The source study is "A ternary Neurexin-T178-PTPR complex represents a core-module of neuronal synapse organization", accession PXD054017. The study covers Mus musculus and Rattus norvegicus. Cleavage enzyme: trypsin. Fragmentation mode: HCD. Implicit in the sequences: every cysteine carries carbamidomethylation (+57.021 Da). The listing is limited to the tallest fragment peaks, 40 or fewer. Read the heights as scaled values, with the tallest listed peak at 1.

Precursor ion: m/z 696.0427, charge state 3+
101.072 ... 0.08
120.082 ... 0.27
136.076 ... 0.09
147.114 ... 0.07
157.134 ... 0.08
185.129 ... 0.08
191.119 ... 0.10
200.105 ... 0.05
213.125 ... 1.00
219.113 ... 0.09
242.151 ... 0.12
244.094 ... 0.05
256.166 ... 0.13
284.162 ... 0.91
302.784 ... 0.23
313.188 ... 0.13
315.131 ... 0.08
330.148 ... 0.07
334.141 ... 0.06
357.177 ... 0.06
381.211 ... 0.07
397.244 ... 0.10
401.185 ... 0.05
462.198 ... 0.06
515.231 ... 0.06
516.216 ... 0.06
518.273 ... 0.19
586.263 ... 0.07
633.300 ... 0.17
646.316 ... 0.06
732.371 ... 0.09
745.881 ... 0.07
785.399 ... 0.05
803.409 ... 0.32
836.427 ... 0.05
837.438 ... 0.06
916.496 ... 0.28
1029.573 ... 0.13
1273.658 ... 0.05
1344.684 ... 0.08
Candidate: (+27.99)-IAALQAFADQLIAVDHYAK - 0.90
Mods: formylation on the N-terminus; Chemical formula: C96H148N24O28; Calculated monoisotopic mass: 2085.0895 Da; Intensity explained: 85%; Bond coverage: 12 of 18; Neutral mass: 2085.106 Da; Order taken from the database: I1-A2, Q5-A6, F7-Q10, Y17-A18
Matched peaks: b(2) at 213.125; b(3) at 284.162; y(7) at 803.409; y(8) at 916.496; Imm-F at 120.082; y(4) at 518.273; y(5) at 633.300; y(9) at 1029.573; a(3) at 256.166; int. ALQ at 313.188; int. LQ at 242.151; int. AF-CO at 191.119; b(4) at 397.244; y(6) at 732.371; Imm-Y at 136.076; int. AF at 219.113; a(2) at 185.129; Imm-Q at 101.072; int. ADQ at 315.131; y(1) at 147.114; y(13)++ at 745.881; y(3) at 381.211; int. FAD at 334.141; int. DQL at 357.177; int. FADQ at 462.198; int. DQ at 244.094; y(15)-H2O++ at 836.427; y(7)-H2O at 785.399; int. QA at 200.105